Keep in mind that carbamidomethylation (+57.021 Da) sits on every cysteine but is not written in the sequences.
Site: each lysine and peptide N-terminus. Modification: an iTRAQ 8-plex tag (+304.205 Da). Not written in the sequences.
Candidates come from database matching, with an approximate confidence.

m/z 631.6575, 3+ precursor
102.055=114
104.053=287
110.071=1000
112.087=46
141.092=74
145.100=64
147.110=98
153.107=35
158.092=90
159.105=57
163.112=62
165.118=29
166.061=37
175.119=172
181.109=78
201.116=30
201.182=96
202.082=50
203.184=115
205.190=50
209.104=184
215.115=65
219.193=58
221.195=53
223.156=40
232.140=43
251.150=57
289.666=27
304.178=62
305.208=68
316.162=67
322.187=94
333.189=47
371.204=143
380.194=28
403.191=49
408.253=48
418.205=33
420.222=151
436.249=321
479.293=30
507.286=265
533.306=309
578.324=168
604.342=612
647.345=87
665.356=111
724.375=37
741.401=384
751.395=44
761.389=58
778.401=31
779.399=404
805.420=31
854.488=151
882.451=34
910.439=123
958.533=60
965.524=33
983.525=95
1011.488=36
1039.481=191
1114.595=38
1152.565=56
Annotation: 175.119 (y1 +R), 232.140 (y2 +G), 333.189 (y3 +T), 420.222 (y4 +S), 533.306 (y5 +L), 604.342 (y6 +A), 741.401 (y7 +H), 371.204 (y7²⁺), 854.488 (y8 +L), 983.525 (y9 +E), 436.249 (b1 +M), 507.286 (b2 +A), 578.324 (b3 +A), 665.356 (b4 +S), 779.399 (b5 +N), 910.439 (b6 +M), 1039.481 (b7 +E), 1152.565 (b8 +L), 158.092 (y1-NH3), 215.115 (y2-NH3), 316.162 (y3-NH3), 403.191 (y4-NH3), 724.375 (y7-NH3), 965.524 (y9-H2O), 647.345 (b4-H2O), 761.389 (b5-H2O), 408.253 (a1), 479.293 (a2), 882.451 (a6), 1011.488 (a7), 181.109 (int(HA-CO)), 202.082 (int(SN)), 209.104 (int(HA)), 223.156 (int(LH-CO)), 251.150 (int(LH)), 322.187 (int(LHA)), 380.194 (int(ELH)), 102.055 (imm(E)), 104.053 (imm(M)), 110.071 (imm(H)), 112.087 (imm(R-NH3))
Ranked matches:
#1 MAASNMELHALSTGR	almost certain, 99%
Modified residues: only the fixed ones
Calculated mass: 1891.9551 Da
Mass error: -2.3 ppm
Matched intensity: 84%
Bonds covered: 14 of 14
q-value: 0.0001
Order not shown by the fragments: none

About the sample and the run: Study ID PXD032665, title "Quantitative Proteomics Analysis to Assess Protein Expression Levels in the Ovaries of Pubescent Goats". The origin of the sample is Capra hircus. The sample: strain: Anhui white goat; material: ovary; itraq mix: prepubertal and pubertal ovaries. The enzyme used for digestion was trypsin. What were the spectra measured on? Q Exactive HF.